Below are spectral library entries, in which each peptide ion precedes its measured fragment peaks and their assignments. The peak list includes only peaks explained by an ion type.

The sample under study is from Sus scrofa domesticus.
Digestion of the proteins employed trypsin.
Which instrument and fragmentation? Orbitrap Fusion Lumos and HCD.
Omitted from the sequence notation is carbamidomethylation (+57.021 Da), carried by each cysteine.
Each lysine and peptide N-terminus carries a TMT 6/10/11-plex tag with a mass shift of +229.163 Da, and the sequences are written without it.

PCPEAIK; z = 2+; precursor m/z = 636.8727
227.102	5 PE internal
230.170	100 tag ion
298.139	5 PEA internal
376.275	49 y1
459.258	23 a2
487.253	22 b2
489.359	14 y2
560.396	18 y3
685.354	7 a4
689.439	4 y4
713.348	17 b4
756.390	11 a5
784.385	22 b5
786.491	41 y5
869.476	5 a6
897.469	10 b6
946.521	7 y6
Assignment confidence: very high, 99%

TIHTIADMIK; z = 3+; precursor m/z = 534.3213
110.071	36 imm. H
230.170	78 tag ion
291.184	29 b3++
331.218	22 b1
332.702	28 b4-H2O++
341.708	24 b4++
376.276	100 y1
416.307	9 a2
444.302	59 b2
489.360	26 y2
581.361	17 b3
620.400	19 y3
735.427	21 y4
806.463	17 y5
Assignment confidence: very high, 99%